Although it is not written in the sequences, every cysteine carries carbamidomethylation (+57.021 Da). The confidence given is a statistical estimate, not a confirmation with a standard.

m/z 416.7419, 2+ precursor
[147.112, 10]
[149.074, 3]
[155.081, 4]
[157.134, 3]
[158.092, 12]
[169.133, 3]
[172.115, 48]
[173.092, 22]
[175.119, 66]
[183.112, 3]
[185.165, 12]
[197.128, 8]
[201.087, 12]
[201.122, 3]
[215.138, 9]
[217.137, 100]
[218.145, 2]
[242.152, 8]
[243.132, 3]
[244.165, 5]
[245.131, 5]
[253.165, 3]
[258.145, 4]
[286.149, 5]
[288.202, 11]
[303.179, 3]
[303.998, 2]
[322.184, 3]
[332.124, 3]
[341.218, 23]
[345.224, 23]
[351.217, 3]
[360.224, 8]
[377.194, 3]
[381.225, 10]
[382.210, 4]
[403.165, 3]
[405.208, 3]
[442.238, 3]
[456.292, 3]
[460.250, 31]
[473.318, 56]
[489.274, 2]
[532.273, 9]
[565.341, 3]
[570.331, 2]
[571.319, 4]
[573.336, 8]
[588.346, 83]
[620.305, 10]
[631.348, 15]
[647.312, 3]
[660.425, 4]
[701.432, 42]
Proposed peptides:
- MLSVGGLR, probability 0.75
- MLDGLRK, probability 0.10
- none of these, probability 0.15
The fragments do not clearly separate these candidates.
Precursor neutral mass: 831.469 Da
Fragment ions for the leading candidate: 158.092: y(1)-NH3+ | 175.119: y(1)+ | 183.112: internal LS-H2O | 201.122: internal LS | 217.137: a(2)+ | 245.131: b(2)+ | 288.202: y(2)+ | 345.224: y(3)+ | 351.217: y(7)++ | 570.331: y(6)-H2O+ | 571.319: y(6)-NH3+ | 588.346: y(6)+ | 701.432: y(7)+

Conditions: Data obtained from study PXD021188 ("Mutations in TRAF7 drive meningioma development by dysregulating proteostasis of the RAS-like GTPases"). Sample: Homo sapiens. Peptides were generated by digestion with trypsin. MS/MS acquired on Q Exactive HF.